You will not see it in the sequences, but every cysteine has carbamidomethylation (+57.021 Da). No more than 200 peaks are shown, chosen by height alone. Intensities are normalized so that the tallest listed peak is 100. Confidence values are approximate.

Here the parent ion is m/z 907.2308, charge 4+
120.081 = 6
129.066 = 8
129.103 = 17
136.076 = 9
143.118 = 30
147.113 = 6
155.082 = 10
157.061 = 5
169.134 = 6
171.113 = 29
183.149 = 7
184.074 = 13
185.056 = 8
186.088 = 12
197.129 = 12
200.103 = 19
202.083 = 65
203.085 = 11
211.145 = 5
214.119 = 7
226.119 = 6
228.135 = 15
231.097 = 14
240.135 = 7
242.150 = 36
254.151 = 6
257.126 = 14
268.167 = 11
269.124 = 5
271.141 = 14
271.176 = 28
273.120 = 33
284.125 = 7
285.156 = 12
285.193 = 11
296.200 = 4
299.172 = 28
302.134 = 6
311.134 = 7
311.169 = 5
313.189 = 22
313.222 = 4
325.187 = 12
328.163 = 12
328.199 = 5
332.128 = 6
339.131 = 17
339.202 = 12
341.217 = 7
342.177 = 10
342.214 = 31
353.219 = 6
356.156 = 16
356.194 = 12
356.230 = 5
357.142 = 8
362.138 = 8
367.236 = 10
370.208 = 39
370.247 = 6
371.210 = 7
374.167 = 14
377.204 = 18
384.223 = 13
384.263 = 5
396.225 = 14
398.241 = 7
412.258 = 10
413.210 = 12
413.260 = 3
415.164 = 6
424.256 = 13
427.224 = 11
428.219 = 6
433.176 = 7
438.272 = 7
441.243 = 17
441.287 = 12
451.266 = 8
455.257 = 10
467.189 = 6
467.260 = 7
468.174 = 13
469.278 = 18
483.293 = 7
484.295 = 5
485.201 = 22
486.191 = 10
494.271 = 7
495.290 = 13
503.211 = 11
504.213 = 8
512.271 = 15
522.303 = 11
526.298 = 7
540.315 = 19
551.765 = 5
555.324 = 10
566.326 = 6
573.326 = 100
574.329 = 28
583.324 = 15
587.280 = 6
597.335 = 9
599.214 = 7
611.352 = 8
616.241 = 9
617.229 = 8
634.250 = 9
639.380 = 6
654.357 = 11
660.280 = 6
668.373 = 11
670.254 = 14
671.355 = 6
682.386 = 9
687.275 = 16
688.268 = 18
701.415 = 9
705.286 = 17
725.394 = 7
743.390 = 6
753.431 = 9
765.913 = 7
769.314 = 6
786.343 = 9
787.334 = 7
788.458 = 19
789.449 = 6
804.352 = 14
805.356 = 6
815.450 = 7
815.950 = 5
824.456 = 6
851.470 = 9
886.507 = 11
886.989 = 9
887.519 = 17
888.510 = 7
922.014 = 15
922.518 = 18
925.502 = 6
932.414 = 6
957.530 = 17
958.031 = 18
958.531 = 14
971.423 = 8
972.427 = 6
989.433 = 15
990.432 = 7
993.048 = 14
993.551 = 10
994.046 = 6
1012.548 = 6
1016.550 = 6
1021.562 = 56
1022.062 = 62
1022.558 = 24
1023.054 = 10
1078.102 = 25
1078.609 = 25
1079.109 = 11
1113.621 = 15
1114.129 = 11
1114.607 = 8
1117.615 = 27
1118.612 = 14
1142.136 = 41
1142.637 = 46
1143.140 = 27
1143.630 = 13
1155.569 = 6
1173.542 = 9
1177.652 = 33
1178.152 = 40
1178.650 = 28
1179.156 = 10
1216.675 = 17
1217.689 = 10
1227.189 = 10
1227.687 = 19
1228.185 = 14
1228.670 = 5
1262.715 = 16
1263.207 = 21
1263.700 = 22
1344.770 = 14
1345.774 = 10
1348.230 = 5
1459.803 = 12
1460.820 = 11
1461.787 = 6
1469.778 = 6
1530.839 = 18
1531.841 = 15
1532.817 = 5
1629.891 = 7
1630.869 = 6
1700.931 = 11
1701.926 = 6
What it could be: {"SNATEMAVGAGIAVAGALGAAAAAVADKVTEVSKPVTEK": "very strong, 99%"}
Modifications: none | Formula: C155H265N43O54S | Precursor error: -2.5 ppm | Bonds covered: 35 of 38 | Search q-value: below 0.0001 | Taxon: Neurospora crassa | Observed mass: 3624.894 Da | Residues whose order the peaks leave open: S1-N2, P35-V36, T37-E38
Peak identities: 129.07: int GA, 129.10: y1-H2O, 143.12: int AV-CO, 147.11: y1, 169.13: int PV-CO, 171.11: int AV, 184.07: b2-H2O, 185.06: b2-NH3, 186.09: int NA, 197.13: int PV, 200.10: int AGA, 202.08: b2, 203.09: int MA, 214.12: int AAA, 228.14: int AVG, 231.10: int TE, 242.15: int AGI, 271.14: int GAAA, 273.12: b3, 284.13: int ATE-H2O, 285.16: int VGAG, 299.17: int AVGA, 302.13: int ATE, 313.19: int SKP, 332.13: int EMA, 341.22: int GIAV, 342.21: y6-H2O++, 356.16: b4-H2O, 357.14: b4-NH3, 362.14: int TEM, 374.17: b4, 377.20: y3, 412.26: int VSKP, 413.26: int VSKP isotope, 433.18: int ATEM, 485.20: b5-H2O, 486.19: b5-NH3, 503.21: b5, 504.21: b5 isotope, 573.33: y5, 574.33: y5 isotope, 616.24: b6-H2O, 617.23: b6-NH3, 634.25: b6, 687.28: b7-H2O, 688.27: b7-NH3, 701.42: y6, 705.29: b7, 765.91: y14++, 786.34: b8-H2O, 787.33: b8-NH3, 788.46: y7, 804.35: b8, 805.36: b8 isotope, 815.45: y15++, 815.95: y15++ isotope, 886.51: y17++, 887.52: y8, 922.01: y18++, 922.52: y30+++, 932.41: b10, 957.53: y19++, 958.03: y19++ isotope, 958.53: y19++ 2nd isotope, 971.42: b11-H2O, 972.43: b11-H2O isotope, 989.43: b11, 990.43: b11 isotope, 993.05: y20++, 993.55: y20++ isotope, 994.05: y20++ 2nd isotope, 1012.55: y21-H2O++, 1016.55: y9, 1021.56: y21++, 1022.06: y21++ isotope, 1022.56: y21++ 2nd isotope, 1023.05: y21++ 3rd isotope, 1078.10: y22++, 1078.61: y22++ isotope, 1079.11: y22++ 2nd isotope, 1113.62: y23++, 1114.13: y23++ isotope, 1117.62: y10, 1118.61: y10 isotope, 1142.14: y24++, 1142.64: y24++ isotope, 1143.14: y24++ 2nd isotope, 1173.54: b13, 1177.65: y25++, 1178.15: y25++ isotope, 1178.65: y25++ 2nd isotope, 1179.16: y25++ 3rd isotope, 1216.68: y11, 1217.69: y11 isotope, 1227.19: y26++, 1227.69: y26++ isotope, 1228.19: y26++ 2nd isotope, 1262.72: y27++, 1263.21: y27++ isotope, 1263.70: y27++ 2nd isotope, 1344.77: y12, 1345.77: y12 isotope, 1459.80: y13, 1530.84: y14, 1531.84: y14 isotope, 1629.89: y15, 1700.93: y16, 1701.93: y16 isotope

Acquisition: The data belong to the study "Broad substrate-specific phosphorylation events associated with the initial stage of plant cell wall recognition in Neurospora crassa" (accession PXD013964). The sample under study is from Neurospora crassa. Sample conditions: strain: FGSC 2489; genotype: wild type; medium: Vogel's salts, pre-grown on 2% sucrose; treatment: D-xylose; dose: 2 mM; time: 2 minute. The protease here was trypsin. Instrument = Q Exactive.